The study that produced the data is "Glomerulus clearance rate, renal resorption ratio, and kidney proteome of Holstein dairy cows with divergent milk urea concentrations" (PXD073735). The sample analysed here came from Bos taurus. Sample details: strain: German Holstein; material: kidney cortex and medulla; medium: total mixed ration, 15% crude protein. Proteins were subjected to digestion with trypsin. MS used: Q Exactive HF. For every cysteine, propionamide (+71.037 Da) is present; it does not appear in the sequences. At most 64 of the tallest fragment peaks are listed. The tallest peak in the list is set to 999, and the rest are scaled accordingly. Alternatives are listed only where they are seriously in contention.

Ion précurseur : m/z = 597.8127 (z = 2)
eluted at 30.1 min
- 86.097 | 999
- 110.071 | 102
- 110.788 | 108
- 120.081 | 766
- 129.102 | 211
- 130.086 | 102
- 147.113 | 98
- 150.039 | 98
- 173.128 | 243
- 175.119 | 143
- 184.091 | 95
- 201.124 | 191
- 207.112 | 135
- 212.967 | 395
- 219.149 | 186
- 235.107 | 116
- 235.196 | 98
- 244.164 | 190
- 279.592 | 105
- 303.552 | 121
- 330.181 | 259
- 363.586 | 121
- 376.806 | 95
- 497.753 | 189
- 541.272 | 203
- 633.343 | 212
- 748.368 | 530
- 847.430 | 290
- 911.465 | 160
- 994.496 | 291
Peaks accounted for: 147.11 [y1]; 244.16 [y2]; 633.34 [y5]; 748.37 [y6]; 847.43 [y7]; 994.50 [y8]; 497.75 [y8++]; 541.27 [y9++]; 201.12 [b2]; 129.10 [y1-H2O]; 130.09 [y1-NH3]; 330.18 [b3-H2O]; 173.13 [a2]; 207.11 [internal SF-CO]; 235.11 [internal SF]; 86.10 [imm(L/I)]; 120.08 [imm(F)]
Rank 1: ISFVDCSKPK [confident, 99%]
Molecular formula: C53H87N13O16S
Monoisotopic mass: 1193.6114 Da
Matched intensity: 73%
Backbone bonds with an ion: 7 of 9
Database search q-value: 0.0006
Order not shown by the fragments: C6-K8